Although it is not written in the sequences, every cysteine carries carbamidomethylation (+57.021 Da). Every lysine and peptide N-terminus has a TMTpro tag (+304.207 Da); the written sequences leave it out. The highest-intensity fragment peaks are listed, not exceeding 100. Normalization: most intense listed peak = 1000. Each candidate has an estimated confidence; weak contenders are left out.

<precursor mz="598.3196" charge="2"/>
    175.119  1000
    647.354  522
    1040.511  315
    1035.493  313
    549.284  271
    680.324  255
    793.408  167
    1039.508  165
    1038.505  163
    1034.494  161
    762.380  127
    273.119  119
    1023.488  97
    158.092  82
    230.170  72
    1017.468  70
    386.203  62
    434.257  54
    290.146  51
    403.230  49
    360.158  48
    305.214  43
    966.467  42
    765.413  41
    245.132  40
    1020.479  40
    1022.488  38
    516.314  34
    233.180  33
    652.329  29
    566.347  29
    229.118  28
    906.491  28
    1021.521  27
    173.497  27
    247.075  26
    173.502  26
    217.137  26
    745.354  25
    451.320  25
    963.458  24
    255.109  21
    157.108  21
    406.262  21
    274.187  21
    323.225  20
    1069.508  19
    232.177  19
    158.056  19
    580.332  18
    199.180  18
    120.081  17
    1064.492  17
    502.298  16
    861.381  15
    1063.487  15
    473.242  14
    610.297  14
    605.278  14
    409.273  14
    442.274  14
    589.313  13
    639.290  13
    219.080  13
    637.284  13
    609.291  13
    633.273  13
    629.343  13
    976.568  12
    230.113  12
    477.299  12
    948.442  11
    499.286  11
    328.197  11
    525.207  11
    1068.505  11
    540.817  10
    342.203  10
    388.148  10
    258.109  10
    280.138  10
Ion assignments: 175.119 y1+; 290.146 y2+; 403.230 y3+; 516.314 y4+; 647.354 y5+; 762.380 y6+; 434.257 b1+; 549.284 b2+; 680.324 b3+; 793.408 b4+; 906.491 b5+; 1021.521 b6+; 157.108 y1-H2O+; 158.092 y1-NH3+; 273.119 y2-NH3+; 386.203 y3-NH3+; 499.286 y4-NH3+; 629.343 y5-H2O+; 745.354 y6-NH3+; 406.262 a1+; 652.329 a3+; 765.413 a4+; 589.313 p-H2O++; 217.137 int(MI-CO); 219.080 int(DM-CO); 229.118 int(ID); 245.132 int(MI); 247.075 int(DM); 342.203 int(IID); 360.158 int(DMI); 473.242 int(DMII); 305.214 tag ion
Rank 1: EDMIIDR, probability 0.99
Modifications: only the fixed ones
Elemental formula: C44[13C]7H87N11[15N]2O17S
Theoretical neutral mass: 1194.6239 Da
Error: +0.6 ppm
Share of listed intensity explained: 61%
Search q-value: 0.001
Order not fixed by the main ion series: none

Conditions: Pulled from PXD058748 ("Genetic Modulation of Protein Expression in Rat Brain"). The specimen is from Rattus norvegicus. Sample conditions: material: whole brain. Proteins were digested with trypsin. Acquisition details: instrument Orbitrap Fusion, fragmentation HCD.